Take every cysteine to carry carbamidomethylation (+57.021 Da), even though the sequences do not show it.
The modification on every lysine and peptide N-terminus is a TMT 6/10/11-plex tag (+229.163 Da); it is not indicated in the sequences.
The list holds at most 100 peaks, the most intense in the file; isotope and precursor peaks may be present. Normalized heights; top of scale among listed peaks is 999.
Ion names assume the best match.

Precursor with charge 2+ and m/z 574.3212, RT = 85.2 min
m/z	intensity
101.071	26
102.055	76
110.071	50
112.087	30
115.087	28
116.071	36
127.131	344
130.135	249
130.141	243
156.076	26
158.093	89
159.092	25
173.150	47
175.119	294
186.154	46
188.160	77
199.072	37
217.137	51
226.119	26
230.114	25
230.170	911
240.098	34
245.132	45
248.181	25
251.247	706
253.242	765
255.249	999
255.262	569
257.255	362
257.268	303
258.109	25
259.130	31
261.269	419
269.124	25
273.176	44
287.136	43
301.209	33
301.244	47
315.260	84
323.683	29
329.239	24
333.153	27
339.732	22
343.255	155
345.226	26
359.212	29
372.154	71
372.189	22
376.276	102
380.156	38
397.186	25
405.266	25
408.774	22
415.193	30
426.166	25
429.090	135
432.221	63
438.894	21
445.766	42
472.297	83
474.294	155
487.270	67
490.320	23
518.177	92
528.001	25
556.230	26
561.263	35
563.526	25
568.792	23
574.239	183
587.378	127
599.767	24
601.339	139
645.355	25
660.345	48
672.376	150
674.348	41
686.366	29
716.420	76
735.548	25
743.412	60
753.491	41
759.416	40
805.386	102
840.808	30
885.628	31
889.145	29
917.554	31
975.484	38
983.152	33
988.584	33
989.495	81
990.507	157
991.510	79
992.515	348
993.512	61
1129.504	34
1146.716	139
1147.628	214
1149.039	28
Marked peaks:
immonium Q: 101.071
immonium E: 102.055
immonium R-NH3: 112.087
reporter: 127.131
reporter: 130.135
reporter: 130.141
y1-NH3: 158.093
y1: 175.119
cleaved tag: 230.170
y2-NH3: 287.136
a1: 315.260
b1: 343.255
y3-NH3: 415.193
y3: 432.221
b2: 474.294
y4: 561.263
b3: 587.378
y5: 674.348
b4: 716.420
y6: 805.386
p: 1147.628
Best match: IMLEQER
Match confidence: 90%
Other possibilities: -
Elemental formula: C46[13C]4H87N12[15N]O15S
Theoretical neutral mass: 1146.6270 Da
Matched intensity: 30%
Backbone bonds with an ion: 5 of 6
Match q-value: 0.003

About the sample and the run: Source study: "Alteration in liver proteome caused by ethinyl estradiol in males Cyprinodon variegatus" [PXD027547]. The sample material stems from Cyprinodon variegatus. Conditions of this sample: run type: fraction series; material: liver; sex: male; TMT mix: 5 ethinyl estradiol 100 ng/L pools and 5 solvent control (DMSO) pools; time: 7 days exposure. Protein digestion was performed with trypsin. Source instrument: LTQ Orbitrap Elite.